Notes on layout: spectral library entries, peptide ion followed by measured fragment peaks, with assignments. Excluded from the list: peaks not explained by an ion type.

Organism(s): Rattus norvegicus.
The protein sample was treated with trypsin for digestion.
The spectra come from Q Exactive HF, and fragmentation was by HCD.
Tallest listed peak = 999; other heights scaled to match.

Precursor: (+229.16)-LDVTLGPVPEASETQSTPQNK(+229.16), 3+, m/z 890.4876
[227.10,162] <internal-PE>;[230.11,54] <internal-TQ>;[230.17,119] <intact tag>;[298.14,216] <internal-PEA>;[358.22,187] <y4(2+)>;
[376.28,138] <y1>;[385.17,70] <internal-PEAS>;[458.28,62] <b2>;[490.32,147] <y2>;[514.21,80] <internal-PEASE>;
[557.35,77] <b3>;[615.26,60] <internal-PEASET>;[618.38,58] <y3>;[658.40,142] <b4>;[715.43,999] <y4>;
[771.48,259] <b5>;[816.48,188] <y5>;[823.42,49] <y13(2+)>;[828.50,330] <b6>;[903.51,235] <y6>;
[925.56,49] <b7>;[996.64,165] <a8>;[1024.63,883] <b8>;[1031.57,73] <y7>;[1132.62,95] <y8>;
[1250.72,70] <b10>;[1321.76,52] <b11>
Assignment confidence: firm

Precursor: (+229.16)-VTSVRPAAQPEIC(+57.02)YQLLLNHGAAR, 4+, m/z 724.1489
[101.07,304] <immonium Q>;[110.07,316] <immonium H>;[133.04,316] <immonium C(cam)>;[136.08,909] <immonium Y>;[175.12,266] <y1>;
[230.17,514] <intact tag>;[374.22,303] <y4>;[511.27,302] <y5>;[570.34,675] <b9(2+)>;[625.32,686] <y6>;
[683.39,898] <b11(2+)>;[719.89,224] <p-NH3(4+)>;[720.15,221] <p-NH3(4+) isotope>;[720.39,262] <p-NH3(4+) 2nd isotope>;[738.40,802] <y7>;
[739.93,890] <b12(2+)>;[819.95,999] <b13(2+)>;[851.49,781] <y8>;[901.48,447] <b14(2+)>;[964.57,470] <y9>;
[965.51,734] <b15(2+)>;[1022.05,247] <b16(2+)>
Assignment confidence: firm

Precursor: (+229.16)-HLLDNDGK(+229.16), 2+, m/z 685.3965
[110.07,352] <immonium H>;[230.17,999] <intact tag>;[367.23,464] <b1>;[376.28,224] <y1>;[433.30,918] <y2>;
[480.32,239] <b2>;[548.32,246] <y3>;[593.40,114] <b3>;[662.37,345] <y4>;[676.88,121] <p-NH3(2+)>;
[708.43,319] <b4>;[777.39,221] <y5>;[890.47,244] <y6>;[937.50,309] <b6>;[1003.57,333] <y7>
Assignment confidence: firm

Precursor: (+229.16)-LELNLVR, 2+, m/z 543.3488
[102.06,266] <immonium E>;[175.12,598] <y1>;[230.17,999] <intact tag>;[315.26,155] <a1>;[343.26,286] <b1>;
[472.30,139] <b2>;[699.43,422] <b4>;[812.51,242] <b5>
Assignment confidence: good

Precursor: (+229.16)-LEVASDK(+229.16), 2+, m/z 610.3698
[230.17,999] <intact tag>;[315.26,162] <a1>;[343.26,251] <b1>;[376.28,758] <y1>;[472.30,318] <b2>;
[491.31,84] <y2>;[543.37,74] <a3>;[571.36,172] <b3>;[601.37,125] <p-H2O(2+)>;[642.40,114] <b4>;
[649.37,221] <y4>;[748.44,199] <y5>;[844.47,327] <b6>;[877.48,230] <y6>
Assignment confidence: firm

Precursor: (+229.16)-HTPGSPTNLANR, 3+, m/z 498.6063
[110.07,317] <immonium H>;[112.09,280] <immonium R-NH3>;[158.09,215] <y1-NH3>;[175.12,776] <y1>;[230.17,656] <intact tag>;
[311.68,281] <b4(2+)>;[346.19,353] <b5-H2O(2+)>;[355.20,229] <b5(2+)>;[360.20,574] <y3>;[367.23,745] <b1>;
[393.22,362] <y7(2+)>;[473.28,405] <y4>;[587.33,999] <y5>;[622.35,307] <b4>;[688.37,966] <y6>;
[691.37,488] <b5-H2O>;[709.38,614] <b5>;[785.43,864] <y7>
Assignment confidence: firm